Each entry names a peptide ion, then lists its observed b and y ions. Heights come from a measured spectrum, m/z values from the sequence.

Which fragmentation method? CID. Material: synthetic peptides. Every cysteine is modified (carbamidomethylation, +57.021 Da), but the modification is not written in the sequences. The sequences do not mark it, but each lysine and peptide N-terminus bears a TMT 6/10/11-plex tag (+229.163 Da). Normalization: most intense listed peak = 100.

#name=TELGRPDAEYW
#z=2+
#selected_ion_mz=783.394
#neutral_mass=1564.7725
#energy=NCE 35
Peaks
(331.218;5) [b1]
(368.160;6) [y2]
(393.737;9) [b5++]
(442.264;4) [b6++]
(460.260;21) [b2]
(499.777;100) [b7++]
(535.296;9) [b8++]
(553.767;1) [y9++]
(568.240;1) [y4]
(573.345;11) [b3]
(599.817;40) [b9++]
(630.366;7) [b4]
(681.349;70) [b10++]
(683.267;3) [y5]
(936.421;2) [y7]
(993.442;6) [y8]
(998.547;7) [b7]
(1069.584;1) [b8]
(1106.526;17) [y9]
(1198.627;6) [b9]
(1235.569;6) [y10]
(1361.690;3) [b10]
//

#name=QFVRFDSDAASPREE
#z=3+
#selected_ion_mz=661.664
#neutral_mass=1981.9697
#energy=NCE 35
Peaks
(344.667;1) [y6++]
(358.229;3) [b1]
(380.737;6) [b4++]
(433.204;1) [y3]
(454.271;1) [b5++]
(481.215;1) [y9++]
(505.297;7) [b2]
(511.785;63) [b6++]
(530.257;7) [y4]
(538.728;2) [y10++]
(555.301;5) [b7++]
(604.366;15) [b3]
(612.262;7) [y11++]
(612.814;100) [b8++]
(617.289;10) [y5]
(648.333;7) [b9++]
(683.851;9) [b10++]
(688.326;7) [y6]
(690.313;1) [y12++]
(727.367;16) [b11++]
(739.847;2) [y13++]
(759.363;44) [y7]
(760.467;17) [b4]
(775.894;2) [b12++]
(813.381;7) [y14++]
(853.944;1) [b13++]
(874.390;3) [y8]
(907.535;1) [b5]
(961.422;23) [y9]
(1076.449;2) [y10]
(1223.517;2) [y11]
(1224.621;1) [b8]
//

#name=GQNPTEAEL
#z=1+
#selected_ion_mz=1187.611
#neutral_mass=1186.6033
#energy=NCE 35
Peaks
(415.250;8) [b2]
(529.293;40) [b3]
(626.346;5) [b4]
(659.325;4) [y6]
(727.394;13) [b5]
(773.368;1) [y7]
(856.436;90) [b6]
(927.473;58) [b7]
(1056.516;100) [b8]
//

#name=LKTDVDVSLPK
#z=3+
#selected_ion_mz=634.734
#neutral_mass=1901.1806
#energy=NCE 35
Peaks
(237.168;2) [y2++]
(343.254;1) [b1]
(350.760;2) [b2++]
(376.276;6) [y1]
(401.284;1) [b3++]
(458.797;69) [b4++]
(473.328;68) [y2]
(508.331;6) [b5++]
(565.845;100) [b6++]
(586.413;6) [y3]
(601.845;3) [y9++]
(615.379;31) [b7++]
(658.895;31) [b8++]
(673.445;15) [y4]
(700.512;3) [b2]
(715.437;31) [b9++]
(772.513;24) [y5]
(780.474;2) [y10++]
(887.540;4) [y6]
(986.608;16) [y7]
(1130.682;1) [b6]
(1429.867;2) [b9]
//